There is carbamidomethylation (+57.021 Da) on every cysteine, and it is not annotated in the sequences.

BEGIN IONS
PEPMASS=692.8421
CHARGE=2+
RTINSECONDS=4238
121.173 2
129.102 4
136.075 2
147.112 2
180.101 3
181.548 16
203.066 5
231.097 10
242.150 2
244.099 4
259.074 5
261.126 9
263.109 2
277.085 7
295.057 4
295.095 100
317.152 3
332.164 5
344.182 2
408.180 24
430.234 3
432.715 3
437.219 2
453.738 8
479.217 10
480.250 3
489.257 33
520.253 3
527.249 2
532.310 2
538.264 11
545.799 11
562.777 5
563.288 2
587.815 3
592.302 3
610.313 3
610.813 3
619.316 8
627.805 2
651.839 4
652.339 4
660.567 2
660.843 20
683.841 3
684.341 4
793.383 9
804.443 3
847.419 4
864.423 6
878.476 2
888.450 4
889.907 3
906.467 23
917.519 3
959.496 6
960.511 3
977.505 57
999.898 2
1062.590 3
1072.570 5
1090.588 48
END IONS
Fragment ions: 295.095 -> y(2) +M[Oxidation]E | 408.180 -> y(3) +I | 479.217 -> y(4) +A | 592.302 -> y(5) +L | 847.419 -> y(8) +PSA | 538.264 -> b(5) | 793.383 -> b(8) +PSA | 906.467 -> b(9) +L | 453.738 -> b(9)++ | 977.505 -> b(10) +A | 489.257 -> b(10)++ | 1090.588 -> b(11) +I | 545.799 -> b(11)++ | 619.316 -> b(12)++ +M[Oxidation] | 231.097 -> y(2)-CH4SO | 277.085 -> y(2)-H2O | 344.182 -> y(3)-CH4SO | 520.253 -> b(5)-H2O | 888.450 -> b(9)-H2O | 959.496 -> b(10)-H2O | 480.250 -> b(10)-H2O++ | 1072.570 -> b(11)-H2O | 610.313 -> b(12)-H2O++ | 878.476 -> a(9) | 1062.590 -> a(11) | 660.843 -> prec-CH4SO++ | 683.841 -> prec-H2O++ | 261.126 -> internal-IM[Oxidation] | 332.164 -> internal-AIM[Oxidation] | 610.813 -> b(12)-H2O++ 13C | 684.341 -> prec-H2O++ 13C
Top candidate: IGEHTPSALAIM[Oxidation]E
How sure: 99%
Mods: oxidation on M12; Chemical formula: C59H97N15O21S; Calculated monoisotopic mass: 1383.6704 Da; Error: -0.6 ppm; Backbone bonds with an ion: 6 of 12; Source protein: Fructose-bisphosphate aldolase A (Aldoa, P05064)

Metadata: Sampled organism(s): Mus musculus. Experimental condition: strain: immortalized bone-marrow-derived macrophages (iBMDM); material: cells; genotype: AOAH knockout; treatment: Pam3CSK4 priming then transfected Kdo2-lipid A (double stimulation); time: 6 h priming then 24 h transfection. Peptides were produced with trypsin as the protease. Mass spectrometer: LTQ Orbitrap Elite. Fragmentation method: HCD.